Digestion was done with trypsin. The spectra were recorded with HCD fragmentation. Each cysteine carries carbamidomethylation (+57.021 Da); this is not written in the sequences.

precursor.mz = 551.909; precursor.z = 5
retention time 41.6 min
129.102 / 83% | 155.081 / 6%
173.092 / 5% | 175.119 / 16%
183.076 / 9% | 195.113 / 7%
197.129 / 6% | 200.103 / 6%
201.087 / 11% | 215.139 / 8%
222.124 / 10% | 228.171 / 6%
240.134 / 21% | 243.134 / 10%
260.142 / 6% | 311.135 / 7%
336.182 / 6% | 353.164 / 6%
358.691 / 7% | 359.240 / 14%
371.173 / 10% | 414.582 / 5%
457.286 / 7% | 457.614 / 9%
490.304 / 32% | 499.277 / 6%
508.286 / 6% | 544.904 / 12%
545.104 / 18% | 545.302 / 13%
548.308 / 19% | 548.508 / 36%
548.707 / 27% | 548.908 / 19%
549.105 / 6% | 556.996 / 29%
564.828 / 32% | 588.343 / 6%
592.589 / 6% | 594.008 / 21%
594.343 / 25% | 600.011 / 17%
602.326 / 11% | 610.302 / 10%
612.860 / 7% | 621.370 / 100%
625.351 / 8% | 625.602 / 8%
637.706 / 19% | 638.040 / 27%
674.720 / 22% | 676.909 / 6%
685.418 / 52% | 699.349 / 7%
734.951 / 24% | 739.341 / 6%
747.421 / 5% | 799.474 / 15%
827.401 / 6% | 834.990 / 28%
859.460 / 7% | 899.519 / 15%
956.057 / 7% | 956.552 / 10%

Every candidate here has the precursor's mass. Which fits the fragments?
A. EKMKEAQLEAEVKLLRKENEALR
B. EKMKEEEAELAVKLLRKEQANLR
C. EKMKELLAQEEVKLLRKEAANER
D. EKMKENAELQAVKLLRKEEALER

The answer is EKMKEAQLEAEVKLLRKENEALR, option A.

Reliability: near certain, 99%
Interpreted peaks: int EA-CO 173.092, y1 175.119, int EA-H2O 183.076, int AQ 200.103, int EA 201.087, int LE-CO 215.139, int VK 228.171, b2-H2O 240.134, int LE 243.134, int KM 260.142, y3 359.240, b3-H2O 371.173, y10^3 414.582, y12^3 490.304, y8^2 508.286, precursor-H2O^5 548.308, precursor-NH3^5 548.508, precursor-NH3^5 13C 548.707, precursor-NH3^5 13C2 548.908, precursor-NH3^5 13C3 549.105, y14^3 556.996, y9^2 564.828, y15^3 600.011, y5 602.326, y10-NH3^2 612.860, y10^2 621.370, y16^3 637.706, y16^3 13C 638.040, y11-NH3^2 676.909, y11^2 685.418, b6-H2O 699.349, y12^2 734.951, y13^2 799.474, b7-H2O 827.401, y14^2 834.990, y7 859.460, y15^2 899.519, y16^2 956.057, y16^2 13C 956.552